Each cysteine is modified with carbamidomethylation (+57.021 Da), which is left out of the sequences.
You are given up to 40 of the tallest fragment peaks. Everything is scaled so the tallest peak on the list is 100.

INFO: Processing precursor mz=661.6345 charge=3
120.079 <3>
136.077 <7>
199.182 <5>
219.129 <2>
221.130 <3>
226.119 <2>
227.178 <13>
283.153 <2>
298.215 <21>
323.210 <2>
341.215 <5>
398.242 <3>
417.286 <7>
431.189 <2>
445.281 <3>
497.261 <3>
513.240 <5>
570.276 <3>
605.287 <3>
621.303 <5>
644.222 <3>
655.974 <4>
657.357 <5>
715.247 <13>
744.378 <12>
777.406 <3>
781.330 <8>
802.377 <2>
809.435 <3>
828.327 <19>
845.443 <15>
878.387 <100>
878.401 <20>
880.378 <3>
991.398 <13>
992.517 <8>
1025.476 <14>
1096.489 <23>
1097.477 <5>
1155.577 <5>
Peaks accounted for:
ion	m/z
b7	828.327
y9	845.443
b8	991.398
b6	715.247
y8	744.378
y10	992.517
imm Y	136.077
y3	341.215
y11	1155.577
y7	657.357
p-NH3+++	655.974
imm F	120.079
b5	644.222
y4	398.242
y3-H2O	323.210
What it could be:
  HDEMMAIYFTSGTTGPPK (very strong)
Elemental formula: C87H131N21O28S2
Bond coverage: 9 of 17
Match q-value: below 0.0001
Measured neutral mass: 1981.882 Da
Order not fixed by the main ion series: H1-M5, G12-T14, P16-K18

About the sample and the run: For digestion, trypsin was used.